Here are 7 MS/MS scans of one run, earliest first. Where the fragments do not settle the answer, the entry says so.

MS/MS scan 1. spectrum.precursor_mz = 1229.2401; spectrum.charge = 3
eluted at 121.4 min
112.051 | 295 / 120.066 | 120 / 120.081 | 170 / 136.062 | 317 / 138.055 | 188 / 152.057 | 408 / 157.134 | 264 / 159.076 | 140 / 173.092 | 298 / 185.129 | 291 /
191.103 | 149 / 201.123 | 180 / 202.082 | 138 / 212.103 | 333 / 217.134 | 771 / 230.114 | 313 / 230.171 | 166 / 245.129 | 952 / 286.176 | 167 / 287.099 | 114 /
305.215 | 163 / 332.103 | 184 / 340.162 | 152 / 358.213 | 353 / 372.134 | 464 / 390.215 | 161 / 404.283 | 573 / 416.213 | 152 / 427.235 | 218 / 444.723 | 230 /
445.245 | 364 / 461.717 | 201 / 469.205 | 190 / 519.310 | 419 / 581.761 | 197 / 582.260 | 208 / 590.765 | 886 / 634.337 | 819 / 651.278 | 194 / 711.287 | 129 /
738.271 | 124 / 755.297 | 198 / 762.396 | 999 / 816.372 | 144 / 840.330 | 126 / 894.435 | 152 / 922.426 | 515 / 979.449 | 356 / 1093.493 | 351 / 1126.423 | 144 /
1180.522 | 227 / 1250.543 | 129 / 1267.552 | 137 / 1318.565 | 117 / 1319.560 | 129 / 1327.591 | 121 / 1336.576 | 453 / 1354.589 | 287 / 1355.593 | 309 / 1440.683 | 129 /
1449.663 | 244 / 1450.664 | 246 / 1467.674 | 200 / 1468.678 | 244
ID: [TMTpro]-VDDQC[Carbamidomethyl]GNSSSIPFLSPNC[Carbamidomethyl]PNQEGNDISAALAT isolated at M+3
Estimated confidence: 0.85
Calculated monoisotopic mass: 3681.6848 Da; Source protein: RAB6-interacting golgin (GORAB, Q5T7V8); Species: Homo sapiens; Precursor neutral mass: 3684.698 Da (M+3 peak)
Fragment matches: b4 = 762.396, b3 = 634.337, b1 = 404.283, b5 = 922.426, int. PNC[Carbamidomethyl] = 372.134, b10-H2O = 1336.576, b2 = 519.310, int. SIPF = 445.245, b6 = 979.449, int. IPF = 358.213, b7 = 1093.493, int. SAA-H2O = 212.103, int. SAA = 230.114, b10 M+1 = 1355.593, y2-H2O = 173.092, b10 = 1354.589, b11-H2O M+1 = 1450.664, b11-H2O = 1449.663, b11 M+1 = 1468.678, b8 = 1180.522, b11 = 1467.674, int. PNQE = 469.205, int. C[Carbamidomethyl]GN = 332.103, Imm-F = 120.081, y3-H2O = 286.176, intact tag = 305.215, int. PNQ = 340.162, a5 = 894.435, y2 = 191.103, b9 = 1267.552, int. PNC[Carbamidomethyl]PNQ = 711.287, y1 = 120.066, int. GND = 287.099

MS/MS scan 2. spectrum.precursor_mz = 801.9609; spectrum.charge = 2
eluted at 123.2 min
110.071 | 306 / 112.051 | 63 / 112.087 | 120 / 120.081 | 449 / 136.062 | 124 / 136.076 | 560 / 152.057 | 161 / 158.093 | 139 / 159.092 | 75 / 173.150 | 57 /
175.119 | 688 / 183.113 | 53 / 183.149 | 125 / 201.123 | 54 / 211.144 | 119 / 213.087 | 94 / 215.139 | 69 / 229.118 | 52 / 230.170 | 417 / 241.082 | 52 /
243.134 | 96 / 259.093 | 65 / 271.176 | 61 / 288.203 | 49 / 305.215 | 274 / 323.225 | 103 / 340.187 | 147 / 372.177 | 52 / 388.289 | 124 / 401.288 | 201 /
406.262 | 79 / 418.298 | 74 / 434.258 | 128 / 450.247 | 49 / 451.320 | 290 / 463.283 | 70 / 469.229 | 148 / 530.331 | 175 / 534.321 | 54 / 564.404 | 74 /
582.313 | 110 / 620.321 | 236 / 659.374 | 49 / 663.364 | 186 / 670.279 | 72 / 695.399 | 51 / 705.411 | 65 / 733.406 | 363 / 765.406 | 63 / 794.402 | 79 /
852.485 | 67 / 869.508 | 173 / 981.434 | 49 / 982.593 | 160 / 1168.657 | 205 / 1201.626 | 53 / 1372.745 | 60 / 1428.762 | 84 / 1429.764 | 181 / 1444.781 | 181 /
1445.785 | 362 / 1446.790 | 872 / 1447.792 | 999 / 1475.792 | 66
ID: [TMTpro]-EGELPLEELLR isolated at M+1
Estimated confidence: 0.99
Calculated monoisotopic mass: 1600.8997 Da; Source protein: Helicase SRCAP (SRCAP, Q6ZRS2); Species: Homo sapiens; Precursor neutral mass: 1601.907 Da (M+1 peak)
Fragment matches: y1 = 175.119, b4 = 733.406, intact tag = 305.215, b3 = 620.321, y10 = 1168.657, y3 = 401.288, y4 = 530.331, y7 = 869.508, y8 = 982.593, int. PLEE = 469.229, int. ELP = 340.187, y1-NH3 = 158.093, b1 = 434.258, Imm-R-NH3 = 112.087, int. PLEEL = 582.313, a1 = 406.262, a2 = 463.283, y7-NH3 = 852.485, a4 = 705.411, y2-NH3 = 271.176, b8 = 1201.626, int. LEE = 372.177, int. PLEELL = 695.399, y2 = 288.203, y5 = 659.374

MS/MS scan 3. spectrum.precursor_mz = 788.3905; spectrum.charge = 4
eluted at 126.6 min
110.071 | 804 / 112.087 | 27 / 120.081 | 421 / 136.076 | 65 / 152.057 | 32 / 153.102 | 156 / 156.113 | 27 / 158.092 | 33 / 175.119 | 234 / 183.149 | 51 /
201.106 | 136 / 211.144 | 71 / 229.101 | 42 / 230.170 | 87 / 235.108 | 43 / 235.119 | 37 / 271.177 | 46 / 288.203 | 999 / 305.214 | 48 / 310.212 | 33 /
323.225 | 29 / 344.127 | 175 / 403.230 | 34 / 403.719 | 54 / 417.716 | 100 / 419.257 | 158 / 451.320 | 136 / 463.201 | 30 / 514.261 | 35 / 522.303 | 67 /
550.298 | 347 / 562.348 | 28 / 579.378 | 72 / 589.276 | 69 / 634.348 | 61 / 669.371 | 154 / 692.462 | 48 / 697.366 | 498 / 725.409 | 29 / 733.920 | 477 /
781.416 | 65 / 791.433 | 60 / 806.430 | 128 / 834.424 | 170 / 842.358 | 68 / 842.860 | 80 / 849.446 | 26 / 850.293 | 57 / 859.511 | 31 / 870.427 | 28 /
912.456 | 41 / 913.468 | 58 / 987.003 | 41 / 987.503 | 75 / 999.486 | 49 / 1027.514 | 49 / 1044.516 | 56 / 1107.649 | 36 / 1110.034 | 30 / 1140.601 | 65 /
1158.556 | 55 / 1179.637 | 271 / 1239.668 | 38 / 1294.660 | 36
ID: [TMTpro]-NMFHPMDFEDDPLVLNEIREDLR isolated at M+1
Estimated confidence: 0.99
Calculated monoisotopic mass: 3148.5282 Da; Source protein: 17S U2 SnRNP complex component HTATSF1 (HTATSF1, O43719); Species: Homo sapiens; Precursor neutral mass: 3149.533 Da (M+1 peak)
Fragment matches: y2 = 288.203, Imm-H = 110.071, b3 = 697.366, y12++ = 733.920, Imm-F = 120.081, b2 = 550.298, y1 = 175.119, int. PMD = 344.127, b4 = 834.424, b1 = 419.257, a3 = 669.371, int. PM-CO = 201.106, a4 = 806.430, b4++ = 417.716, b11++ M+1 = 842.860, y16++ M+1 = 987.503, int. PL = 211.144, b7++ = 589.276, b11++ = 842.358, a2 = 522.303, y9-NH3 = 1140.601, y13++ = 791.433, y15++ = 913.468, y17++ = 1044.516, y19++ = 1158.556, int. PL-CO = 183.149, y8-NH3 = 1027.514, intact tag = 305.214, y2-NH3 = 271.177, int. PM = 229.101, y16++ = 987.003, y10-NH3 = 1239.668, int. HP = 235.119, y4-H2O = 514.261, y3 = 403.230, y1-NH3 = 158.092, int. PLV = 310.212, y18++ = 1110.034, y12-NH3++ = 725.409, Imm-R-NH3 = 112.087

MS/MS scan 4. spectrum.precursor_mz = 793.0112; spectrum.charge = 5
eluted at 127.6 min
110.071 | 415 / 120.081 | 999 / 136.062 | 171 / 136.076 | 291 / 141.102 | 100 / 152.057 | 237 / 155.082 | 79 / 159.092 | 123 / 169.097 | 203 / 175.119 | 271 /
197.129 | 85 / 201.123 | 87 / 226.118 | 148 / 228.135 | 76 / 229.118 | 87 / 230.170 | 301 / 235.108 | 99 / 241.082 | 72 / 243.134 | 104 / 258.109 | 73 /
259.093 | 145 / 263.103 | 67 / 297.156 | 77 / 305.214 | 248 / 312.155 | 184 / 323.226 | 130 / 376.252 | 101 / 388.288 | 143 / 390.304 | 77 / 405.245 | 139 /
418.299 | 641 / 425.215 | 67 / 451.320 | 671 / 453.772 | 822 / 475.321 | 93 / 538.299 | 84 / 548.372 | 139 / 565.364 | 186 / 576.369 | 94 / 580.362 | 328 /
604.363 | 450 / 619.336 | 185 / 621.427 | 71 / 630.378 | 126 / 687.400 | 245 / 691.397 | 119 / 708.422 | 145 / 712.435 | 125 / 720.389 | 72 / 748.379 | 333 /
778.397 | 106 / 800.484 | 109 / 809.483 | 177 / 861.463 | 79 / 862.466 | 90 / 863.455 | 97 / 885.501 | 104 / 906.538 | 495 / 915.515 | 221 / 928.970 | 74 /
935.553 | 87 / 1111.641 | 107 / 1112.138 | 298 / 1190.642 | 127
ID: [TMTpro]-GLEPVDFQPQAGFAAEGVESGTAFSDINLQEK[TMTpro] isolated at M+1
Estimated confidence: 0.90
Calculated monoisotopic mass: 3959.0086 Da; Source protein: CXXC motif containing zinc binding protein (CZIB, Q9NWV4); Species: Homo sapiens; Precursor neutral mass: 3960.020 Da (M+1 peak)
Fragment matches: Imm-F = 120.081, y1 = 451.320, b3 = 604.363, y2 = 580.362, intact tag = 305.214, b6 = 915.515, int. PVD = 312.155, y3 = 708.422, b8 = 1190.642, y3-NH3 = 691.397, b5 = 800.484, a3 = 576.369, b2 = 475.321, y5 = 935.553, int. PQA = 297.156, int. AEG = 258.109, int. QPQA = 425.215

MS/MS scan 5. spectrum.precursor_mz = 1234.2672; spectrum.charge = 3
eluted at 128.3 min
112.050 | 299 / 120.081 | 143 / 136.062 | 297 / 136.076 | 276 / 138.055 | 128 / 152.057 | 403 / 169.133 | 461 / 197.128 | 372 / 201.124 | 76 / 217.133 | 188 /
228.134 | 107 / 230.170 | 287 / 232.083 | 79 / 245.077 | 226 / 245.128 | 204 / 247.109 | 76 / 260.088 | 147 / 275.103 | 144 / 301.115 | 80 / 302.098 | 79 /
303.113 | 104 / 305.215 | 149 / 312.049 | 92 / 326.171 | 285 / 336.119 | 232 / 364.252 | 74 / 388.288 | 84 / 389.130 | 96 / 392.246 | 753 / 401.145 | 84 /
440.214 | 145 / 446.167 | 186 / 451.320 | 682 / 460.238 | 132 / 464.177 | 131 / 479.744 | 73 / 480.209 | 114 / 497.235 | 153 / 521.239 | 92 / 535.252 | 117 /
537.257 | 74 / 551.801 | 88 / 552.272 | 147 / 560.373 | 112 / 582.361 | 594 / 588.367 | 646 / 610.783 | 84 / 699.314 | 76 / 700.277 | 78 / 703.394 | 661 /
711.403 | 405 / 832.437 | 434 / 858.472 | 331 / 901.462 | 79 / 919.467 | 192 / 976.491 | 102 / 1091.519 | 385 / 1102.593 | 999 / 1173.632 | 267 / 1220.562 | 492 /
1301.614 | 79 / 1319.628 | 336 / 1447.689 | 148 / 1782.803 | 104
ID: [TMTpro]-SPVDESGDEVQYGDVPVENGM[Oxidation]APFFEMK[TMTpro] isolated at M+3
Estimated confidence: 0.60
Also possible: [TMTpro]-SPVDESGDEVQYGDVP[Oxidation]VENGMAPFFEMK[TMTpro] isolated at M+3, probability 0.20; [TMTpro]-SPVDESGDEVQYGDVPVEN[Deamidated]GM[Oxidation]APFFEMK[TMTpro] isolated at M+2, probability 0.10
Source protein: Palladin (PALLD, Q8WX93); Species: Homo sapiens; Precursor neutral mass: 3699.780 Da (M+3 peak)
Fragment matches (top candidate): y6 = 1102.593, b1 = 392.246, y1 = 451.320, b4 = 703.394, b3 = 588.367, y2 = 582.361, b9 = 1220.562, int. PV-CO = 169.133, b5 = 832.437, y3 = 711.403, b8 = 1091.519, int. PV = 197.128, b10 = 1319.628, y4 = 858.472, int. PVE = 326.171, Imm-Y = 136.076, y7 = 1173.632, int. YGD = 336.119, int. DE = 245.077, int. PF = 245.128, b6 = 919.467, int. PF-CO = 217.133, int. PVENG = 497.235, intact tag = 305.215, b11 = 1447.689, int. SGD = 260.088, int. PVEN = 440.214, Imm-F = 120.081, int. QYGD = 464.177, a3 = 560.373, int. VQ = 228.134, b14 = 1782.803, b7 = 976.491, int. DESG = 389.130, int. PFFE = 521.239, y6++ = 551.801, int. ENG = 301.115, b6-H2O = 901.462, b10-H2O = 1301.614, int. GDE = 302.098, a1 = 364.252

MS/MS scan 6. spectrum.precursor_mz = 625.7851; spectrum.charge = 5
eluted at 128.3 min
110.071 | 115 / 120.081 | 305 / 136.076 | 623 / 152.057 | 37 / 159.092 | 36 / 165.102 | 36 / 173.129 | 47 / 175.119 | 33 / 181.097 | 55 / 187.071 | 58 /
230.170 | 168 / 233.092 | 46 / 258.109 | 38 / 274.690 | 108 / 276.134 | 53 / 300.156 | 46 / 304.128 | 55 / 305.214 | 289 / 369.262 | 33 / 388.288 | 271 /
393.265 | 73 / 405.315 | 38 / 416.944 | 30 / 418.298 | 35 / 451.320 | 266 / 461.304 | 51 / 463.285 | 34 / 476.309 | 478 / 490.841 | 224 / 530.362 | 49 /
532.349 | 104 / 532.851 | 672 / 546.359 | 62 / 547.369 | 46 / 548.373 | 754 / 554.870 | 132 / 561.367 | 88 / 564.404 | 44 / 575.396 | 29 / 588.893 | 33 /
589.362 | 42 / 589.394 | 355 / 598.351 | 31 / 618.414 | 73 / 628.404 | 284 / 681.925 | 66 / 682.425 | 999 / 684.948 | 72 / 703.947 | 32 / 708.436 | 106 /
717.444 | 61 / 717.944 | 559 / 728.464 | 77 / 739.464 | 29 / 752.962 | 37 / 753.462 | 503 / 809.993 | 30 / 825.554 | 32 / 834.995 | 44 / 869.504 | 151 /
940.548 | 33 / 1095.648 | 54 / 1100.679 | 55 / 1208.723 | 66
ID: [TMTpro]-K[TMTpro]VDIIADAAYSIFQK[TMTpro]PK[TMTpro] isolated at M+1
Estimated confidence: 0.99
Calculated monoisotopic mass: 3122.8850 Da; Source protein: Hydroxysteroid dehydrogenase-like protein 2 (HSDL2, Q6YN16); Species: Homo sapiens; Precursor neutral mass: 3123.889 Da (M+1 peak)
Fragment matches: b7++ = 682.425, y2 = 548.373, b4++ = 532.851, Imm-Y = 136.076, b8++ = 717.944, b9++ = 753.462, b3++ = 476.309, b5++ = 589.394, Imm-F = 120.081, intact tag = 305.214, y5++ = 628.404, y1 = 451.320, y3++ = 490.841, b11-H2O++ = 869.504, y4++ = 554.870, y2++ = 274.690, int. FQK[TMTpro] = 708.436, int. QK[TMTpro] = 561.367, y7++ = 728.464, y6++ = 684.948, y4-NH3++ = 546.359, int. AD = 187.071, int. FQ = 276.134, y2-H2O = 530.362, int. IAD = 300.156, b10++ = 834.995, int. ADA = 258.109, b1++ = 369.262, y8++ = 809.993

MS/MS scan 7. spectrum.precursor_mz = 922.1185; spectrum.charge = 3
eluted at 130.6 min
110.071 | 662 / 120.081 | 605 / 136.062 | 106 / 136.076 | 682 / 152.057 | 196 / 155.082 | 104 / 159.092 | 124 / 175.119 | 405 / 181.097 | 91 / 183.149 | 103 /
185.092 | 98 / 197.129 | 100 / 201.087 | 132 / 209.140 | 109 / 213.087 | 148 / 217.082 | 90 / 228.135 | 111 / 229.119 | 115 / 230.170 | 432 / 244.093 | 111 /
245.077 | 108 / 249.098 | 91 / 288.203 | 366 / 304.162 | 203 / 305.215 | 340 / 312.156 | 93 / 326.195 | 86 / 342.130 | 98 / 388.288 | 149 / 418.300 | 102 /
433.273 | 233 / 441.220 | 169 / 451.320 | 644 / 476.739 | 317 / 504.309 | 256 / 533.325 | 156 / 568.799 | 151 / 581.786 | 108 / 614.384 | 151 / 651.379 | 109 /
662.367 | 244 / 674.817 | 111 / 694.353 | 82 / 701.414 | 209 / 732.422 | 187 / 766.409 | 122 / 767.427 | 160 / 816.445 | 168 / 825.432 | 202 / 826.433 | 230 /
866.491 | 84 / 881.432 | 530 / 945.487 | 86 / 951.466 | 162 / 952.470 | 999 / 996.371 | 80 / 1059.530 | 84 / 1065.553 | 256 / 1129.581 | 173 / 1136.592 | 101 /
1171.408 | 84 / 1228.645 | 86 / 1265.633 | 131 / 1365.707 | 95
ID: [TMTpro]-C[Carbamidomethyl]VAFNEHGEIESNVNLQVDER isolated at M+1
Estimated confidence: 0.45
Precursor neutral mass: 2763.334 Da (M+1 peak)
Fragment matches: Imm-H = 110.071, Imm-F = 120.081, y1 = 175.119, intact tag = 305.215, y2 = 304.162, b9++ = 674.817, b7++ = 581.786

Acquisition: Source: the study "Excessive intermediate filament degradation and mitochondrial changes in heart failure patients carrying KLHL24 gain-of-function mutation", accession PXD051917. Organism(s): Homo sapiens. Cleavage enzyme: trypsin. Tandem mass spectra were obtained on Orbitrap Exploris 480 by means of HCD fragmentation.